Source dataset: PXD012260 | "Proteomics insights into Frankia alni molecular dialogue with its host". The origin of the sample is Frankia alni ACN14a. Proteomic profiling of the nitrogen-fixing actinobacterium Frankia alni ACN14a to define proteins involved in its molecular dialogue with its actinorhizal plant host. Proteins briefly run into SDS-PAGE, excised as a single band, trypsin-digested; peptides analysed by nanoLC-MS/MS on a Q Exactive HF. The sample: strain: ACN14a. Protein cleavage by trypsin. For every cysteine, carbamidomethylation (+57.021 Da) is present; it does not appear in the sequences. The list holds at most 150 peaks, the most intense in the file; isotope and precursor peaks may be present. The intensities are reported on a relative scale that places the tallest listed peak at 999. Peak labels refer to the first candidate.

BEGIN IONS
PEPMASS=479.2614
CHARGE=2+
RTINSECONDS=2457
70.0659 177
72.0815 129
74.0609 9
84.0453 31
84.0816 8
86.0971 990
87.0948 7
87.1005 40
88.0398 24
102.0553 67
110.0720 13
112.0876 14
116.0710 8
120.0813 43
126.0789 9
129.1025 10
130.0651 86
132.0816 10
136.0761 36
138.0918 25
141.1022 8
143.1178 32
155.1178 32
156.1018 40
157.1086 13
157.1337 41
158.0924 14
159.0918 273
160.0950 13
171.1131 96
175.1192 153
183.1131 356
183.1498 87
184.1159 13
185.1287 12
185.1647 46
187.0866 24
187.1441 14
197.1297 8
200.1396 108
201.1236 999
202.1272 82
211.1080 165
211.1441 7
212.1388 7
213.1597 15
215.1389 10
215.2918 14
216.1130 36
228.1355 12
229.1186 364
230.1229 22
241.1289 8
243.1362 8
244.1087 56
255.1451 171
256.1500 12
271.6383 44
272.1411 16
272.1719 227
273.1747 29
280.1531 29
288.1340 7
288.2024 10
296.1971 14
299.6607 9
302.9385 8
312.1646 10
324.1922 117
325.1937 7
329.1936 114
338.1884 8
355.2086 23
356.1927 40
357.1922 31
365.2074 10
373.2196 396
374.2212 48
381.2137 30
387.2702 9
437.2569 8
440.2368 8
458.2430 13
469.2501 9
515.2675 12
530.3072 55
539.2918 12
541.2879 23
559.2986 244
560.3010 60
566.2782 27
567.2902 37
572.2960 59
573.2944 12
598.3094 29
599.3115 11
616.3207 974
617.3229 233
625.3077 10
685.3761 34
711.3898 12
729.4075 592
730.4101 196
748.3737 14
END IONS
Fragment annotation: 201.1236 a2, 86.0971 immonium L/I, 616.3207 y5, 729.4075 y6, 373.2196 y3, 229.1186 b2, 159.0918 immonium W, 559.2986 y4, 617.3229 y5 M+1, 272.1719 y2, 730.4101 y6 M+1, 70.0659 immonium P, 255.1451 y2-NH3, 211.1080 b2-H2O, 175.1192 y1, 72.0815 immonium V, 324.1922 b3-H2O, 171.1131 int(LG), 202.1272 a2 M+1, 102.0553 a1, 560.3010 y4 M+1, 244.1087 int(GW), 374.2212 y3 M+1, 185.1647 int(VL-CO), 271.6383 y4-NH3²⁺, 356.1927 y3-NH3, 87.1005 immonium L/I M+1, 567.2902 b5-H2O, 216.1130 int(GW-CO), 143.1178 int(LG-CO), 84.0453 immonium E-H2O, 357.1922 int(LGW), 381.2137 b4-H2O, 280.1531 y4²⁺, 273.1747 y2 M+1, 598.3094 y5-H2O, 355.2086 y3-H2O, 541.2879 y4-H2O, 230.1229 b2 M+1, 272.1411 y4-NH3²⁺ M+1, 213.1597 int(VL), 158.0924 y1-NH3, 112.0876 immonium R-NH3, 160.0950 immonium W M+1, 157.1086 y1-H2O, 458.2430 int(LGWT), 711.3898 y6-H2O, 256.1500 y2-NH3 M+1, 599.3115 y5-H2O M+1, 365.2074 y6²⁺, 299.6607 y5-H2O²⁺, 74.0609 immonium T, 288.1340 int(WT), 325.1937 b3-H2O M+1
Shortlist: {"EVLGWTPR": "secure"}
Formula: C44H68N12O12
Bonds covered: 6 of 7
From protein: GDP-mannose 4,6-dehydratase (gmd, Q0RP29)
Protein positions: 332-339